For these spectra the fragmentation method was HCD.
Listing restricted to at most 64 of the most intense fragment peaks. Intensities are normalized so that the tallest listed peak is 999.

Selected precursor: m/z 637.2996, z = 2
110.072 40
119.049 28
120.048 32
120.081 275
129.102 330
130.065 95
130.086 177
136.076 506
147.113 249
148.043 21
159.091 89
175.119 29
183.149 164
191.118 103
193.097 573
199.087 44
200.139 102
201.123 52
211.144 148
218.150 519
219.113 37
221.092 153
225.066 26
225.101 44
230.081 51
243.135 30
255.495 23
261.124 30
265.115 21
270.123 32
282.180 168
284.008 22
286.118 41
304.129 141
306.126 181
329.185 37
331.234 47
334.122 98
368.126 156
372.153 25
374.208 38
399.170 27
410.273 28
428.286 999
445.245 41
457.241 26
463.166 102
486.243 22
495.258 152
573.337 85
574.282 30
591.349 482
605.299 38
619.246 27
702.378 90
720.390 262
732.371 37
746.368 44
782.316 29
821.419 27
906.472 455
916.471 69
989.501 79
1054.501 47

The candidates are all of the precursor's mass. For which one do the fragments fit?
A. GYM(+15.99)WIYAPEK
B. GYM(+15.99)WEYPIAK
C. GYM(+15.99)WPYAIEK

Answer: B
Matched b and y fragment ions: 5 for A, 9 for B and 5 for C.

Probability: 99%
Assigned peaks:
y(4)	428.286
a(2)	193.097
y(2)	218.150
imm. Y	136.076
y(5)	591.349
y(7)	906.472
y(1)-H2O	129.102
y(6)	720.390
y(1)	147.113
internal M(+15.99)W-CO	306.126
y(1)-NH3	130.086
internal PIA	282.180
internal PI-CO	183.149
b(3)	368.126
b(2)	221.092
internal PI	211.144
b(3)-CH4SO	304.129
internal M(+15.99)WE	463.166
y(2)-H2O	200.139
internal M(+15.99)W	334.122
y(6)-H2O	702.378
imm. W	159.091
y(2)-NH3	201.123
y(3)	331.234
internal YPIA	445.245
internal YPI	374.208
prec-CH4SO^2	605.299
internal YP	261.124
b(6)-CH4SO	782.316
y(4)-H2O	410.273